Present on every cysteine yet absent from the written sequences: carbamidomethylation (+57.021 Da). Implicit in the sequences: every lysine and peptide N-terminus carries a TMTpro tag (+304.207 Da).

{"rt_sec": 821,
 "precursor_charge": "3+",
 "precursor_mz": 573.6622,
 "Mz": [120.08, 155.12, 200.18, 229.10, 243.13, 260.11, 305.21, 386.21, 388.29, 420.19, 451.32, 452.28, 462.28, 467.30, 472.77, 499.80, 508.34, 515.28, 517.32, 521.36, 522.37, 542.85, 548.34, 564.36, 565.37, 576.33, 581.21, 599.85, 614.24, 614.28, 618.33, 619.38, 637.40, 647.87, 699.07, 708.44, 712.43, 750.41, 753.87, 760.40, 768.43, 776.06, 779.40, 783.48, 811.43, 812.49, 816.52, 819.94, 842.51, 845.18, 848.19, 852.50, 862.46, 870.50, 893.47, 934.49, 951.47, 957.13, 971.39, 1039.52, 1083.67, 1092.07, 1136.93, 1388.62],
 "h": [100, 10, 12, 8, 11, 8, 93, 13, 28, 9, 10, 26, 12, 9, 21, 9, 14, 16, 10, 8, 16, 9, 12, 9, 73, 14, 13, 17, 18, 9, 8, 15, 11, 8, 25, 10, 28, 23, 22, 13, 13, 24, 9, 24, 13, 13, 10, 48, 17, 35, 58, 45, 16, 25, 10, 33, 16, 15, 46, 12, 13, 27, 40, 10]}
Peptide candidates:
1. FLFASVMAD(-18.01)K 90%
Elemental formula: C69[13C]14H129N13[15N]4O19S
Calculated mass: 1717.9722 Da
Error: -4.3 ppm
Share of listed intensity explained: 36%
Cleavages seen: 9 of 9
Order not shown by the fragments: none
Ions assigned:
* 120.08 = imm(F)
* 305.21 = cleaved tag
* 451.32 = y1
* 452.28 = b1
* 548.34 = y2
* 565.37 = b2
* 619.38 = y3
* 712.43 = b3
* 750.41 = y4
* 783.48 = b4
* 842.51 = a5
* 852.50 = b5-H2O
* 870.50 = b5

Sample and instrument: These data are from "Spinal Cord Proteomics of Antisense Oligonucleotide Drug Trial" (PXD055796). Taxon: Homo sapiens. Conditions of this sample: run type: fraction series; material: spinal cord tissue; extract: high-pH reversed-phase peptide fraction; fraction: 43. Digestion: trypsin. Fragment spectra were generated by HCD and measured on Orbitrap Astral.